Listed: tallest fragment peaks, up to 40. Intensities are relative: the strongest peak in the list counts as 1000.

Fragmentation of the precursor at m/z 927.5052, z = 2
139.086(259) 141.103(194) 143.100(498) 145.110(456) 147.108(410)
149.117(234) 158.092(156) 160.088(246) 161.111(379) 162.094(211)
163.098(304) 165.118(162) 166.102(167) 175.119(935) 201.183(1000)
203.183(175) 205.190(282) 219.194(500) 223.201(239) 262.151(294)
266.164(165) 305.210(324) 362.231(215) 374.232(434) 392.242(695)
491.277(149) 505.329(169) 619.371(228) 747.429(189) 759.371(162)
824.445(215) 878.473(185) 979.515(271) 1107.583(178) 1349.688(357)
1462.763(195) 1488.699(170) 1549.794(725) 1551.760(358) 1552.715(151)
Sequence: [iTRAQ8plex]-SINQQTGAFVEISR
Confidence: firm
Formula: C73[13C]7H132N23[15N]O26
Monoisotopic mass: 1852.9950 Da
Intensity explained: 33%
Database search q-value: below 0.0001
Protein's organism: Acanthochromis polyacanthus
Residues the ladder does not order: G7-I12
Fragment ions: y1-NH3 (158.092) | y1 (175.119) | y2 (262.151) | tag ion (305.210) | b1 (392.242) | b2 (505.329) | b3 (619.371) | b4 (747.429) | y8 (878.473) | y9 (979.515) | y10 (1107.583) | y12 (1349.688) | y13 (1462.763)

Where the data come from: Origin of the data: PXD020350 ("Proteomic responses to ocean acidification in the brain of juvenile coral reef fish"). Sample organism: Acanthochromis polyacanthus. Conditions of this sample: material: whole brain; time: juvenile, 5 weeks old; extract: protein, tryptic peptides, SCX fractionated; mixed channels: control and elevated CO2 (short-term, long-term, inter-generational) for sensitive and tolerant parental phenotypes. Enzyme: trypsin. Instrument for these spectra: Q Exactive HF.